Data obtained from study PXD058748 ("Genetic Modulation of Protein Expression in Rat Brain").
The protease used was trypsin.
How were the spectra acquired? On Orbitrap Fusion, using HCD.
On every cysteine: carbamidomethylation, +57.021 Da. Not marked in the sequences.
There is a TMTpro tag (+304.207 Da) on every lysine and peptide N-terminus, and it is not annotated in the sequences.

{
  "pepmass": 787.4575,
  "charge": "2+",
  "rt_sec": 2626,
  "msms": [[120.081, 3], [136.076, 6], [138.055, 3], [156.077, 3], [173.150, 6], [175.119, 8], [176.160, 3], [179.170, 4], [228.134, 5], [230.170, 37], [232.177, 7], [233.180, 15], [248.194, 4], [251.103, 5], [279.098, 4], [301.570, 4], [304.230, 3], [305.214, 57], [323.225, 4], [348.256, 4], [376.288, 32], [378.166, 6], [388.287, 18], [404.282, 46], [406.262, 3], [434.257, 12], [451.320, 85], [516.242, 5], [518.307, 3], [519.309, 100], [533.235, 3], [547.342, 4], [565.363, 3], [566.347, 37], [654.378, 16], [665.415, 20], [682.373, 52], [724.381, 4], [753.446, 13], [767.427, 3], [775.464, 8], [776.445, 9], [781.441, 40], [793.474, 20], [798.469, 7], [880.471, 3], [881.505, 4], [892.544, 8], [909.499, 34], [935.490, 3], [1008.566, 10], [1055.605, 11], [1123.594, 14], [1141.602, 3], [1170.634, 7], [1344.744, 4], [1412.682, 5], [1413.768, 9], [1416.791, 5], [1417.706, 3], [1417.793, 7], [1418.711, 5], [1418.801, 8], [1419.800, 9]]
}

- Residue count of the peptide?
  Length: 8 residues.

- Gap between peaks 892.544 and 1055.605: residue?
  The match is tyrosine (Y): gap 163.061, residue mass 163.063.

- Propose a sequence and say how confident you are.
  VDYVQVDK, high

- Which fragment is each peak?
  136.076	immonium Y
228.134	VQ internal
251.103	DY-CO internal
279.098	DY internal
305.214	tag ion
376.288	a1
378.166	DYV internal
404.282	b1
451.320	y1
519.309	b2
566.347	y2
654.378	a3
665.415	y3
682.373	b3
753.446	a4
775.464	y4-H2O
776.445	y4-NH3
781.441	b4
793.474	y4
881.505	a5
892.544	y5
909.499	b5
1008.566	b6
1055.605	y6
1123.594	b7
1170.634	y7